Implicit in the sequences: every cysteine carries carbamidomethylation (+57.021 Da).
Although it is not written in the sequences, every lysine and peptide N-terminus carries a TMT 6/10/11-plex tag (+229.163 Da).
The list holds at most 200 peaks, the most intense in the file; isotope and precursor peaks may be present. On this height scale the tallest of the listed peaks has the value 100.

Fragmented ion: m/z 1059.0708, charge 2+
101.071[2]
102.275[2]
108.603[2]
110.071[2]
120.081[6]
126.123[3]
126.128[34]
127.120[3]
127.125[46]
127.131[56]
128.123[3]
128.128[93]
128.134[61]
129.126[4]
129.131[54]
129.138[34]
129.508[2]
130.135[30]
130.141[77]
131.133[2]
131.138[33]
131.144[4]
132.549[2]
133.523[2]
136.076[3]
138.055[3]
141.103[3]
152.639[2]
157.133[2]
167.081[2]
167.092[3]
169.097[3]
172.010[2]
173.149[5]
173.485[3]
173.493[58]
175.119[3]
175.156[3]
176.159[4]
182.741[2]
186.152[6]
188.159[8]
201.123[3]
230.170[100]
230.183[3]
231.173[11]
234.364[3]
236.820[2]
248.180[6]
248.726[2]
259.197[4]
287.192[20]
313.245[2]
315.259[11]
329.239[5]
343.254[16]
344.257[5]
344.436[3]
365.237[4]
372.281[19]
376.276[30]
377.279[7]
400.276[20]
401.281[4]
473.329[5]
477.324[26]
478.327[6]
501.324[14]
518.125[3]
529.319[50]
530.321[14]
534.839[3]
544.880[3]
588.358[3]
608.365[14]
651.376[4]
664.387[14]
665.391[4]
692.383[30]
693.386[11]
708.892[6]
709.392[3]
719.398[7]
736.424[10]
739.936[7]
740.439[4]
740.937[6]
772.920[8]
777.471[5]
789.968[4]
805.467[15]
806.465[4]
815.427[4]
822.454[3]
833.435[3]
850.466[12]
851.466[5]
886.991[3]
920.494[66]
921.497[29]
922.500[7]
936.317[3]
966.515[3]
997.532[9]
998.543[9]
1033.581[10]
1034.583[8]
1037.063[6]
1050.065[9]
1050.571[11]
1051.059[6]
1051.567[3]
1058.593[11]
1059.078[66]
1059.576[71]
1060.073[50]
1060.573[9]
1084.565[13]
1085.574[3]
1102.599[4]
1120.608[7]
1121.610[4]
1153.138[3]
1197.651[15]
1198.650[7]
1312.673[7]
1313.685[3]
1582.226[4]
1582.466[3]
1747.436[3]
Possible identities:
#1 GLEYLDLSFNQMTK (confidence 0.99)
Mods: only the fixed ones; Elemental formula: C90[13C]8H155N19[15N]2O28S; Measured neutral mass: 2116.127 Da
Interpreted peaks: 376.276 y1, 477.324 y2, 608.365 y3, 736.424 y4, 850.466 y5, 997.532 y6, 1084.565 y7, 1197.651 y8, 1312.673 y9, 287.192 b1, 400.276 b2, 529.319 b3, 692.383 b4, 805.467 b5, 920.494 b6, 1033.581 b7, 1120.608 b8, 719.398 y4-NH3, 833.435 y5-NH3, 1102.599 b8-H2O, 259.197 a1, 372.281 a2, 501.324 a3, 664.387 a4, 777.471 a5, 1050.065 parent-H2O^2, 1059.078 parent^2, 201.123 internal LS, 101.071 immonium Q, 120.081 immonium F, 136.076 immonium Y, 230.170 tag ion, 126.123 tag reporter, 126.128 tag reporter, 127.120 tag reporter, 127.125 tag reporter, 127.131 tag reporter, 128.123 tag reporter, 128.128 tag reporter, 128.134 tag reporter, 129.126 tag reporter, 129.131 tag reporter, 129.138 tag reporter, 130.135 tag reporter, 130.141 tag reporter, 131.133 tag reporter, 131.138 tag reporter, 131.144 tag reporter, 231.173 tag ion iso1, 377.279 y1 iso1, 401.281 b2 iso1, 478.327 y2 iso1, 530.321 b3 iso1, 665.391 a4 iso1, 693.386 b4 iso1, 806.465 b5 iso1, 851.466 y5 iso1, 921.497 b6 iso1, 922.500 b6 iso2, 998.543 y6 iso1, 1034.583 b7 iso1, 1050.571 parent-H2O^2 iso1, 1059.576 parent^2 iso1, 1060.073 parent^2 iso2, 1060.573 parent^2 iso3, 1085.574 y7 iso1, 1121.610 b8 iso1, 1198.650 y8 iso1, 1313.685 y9 iso1

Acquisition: The sample was obtained from Sus scrofa domesticus. Conditions of this sample: strain: Large White; material: myocardial tissue. Protein digestion was performed with trypsin. Fragmentation by HCD; spectra measured on Orbitrap Fusion.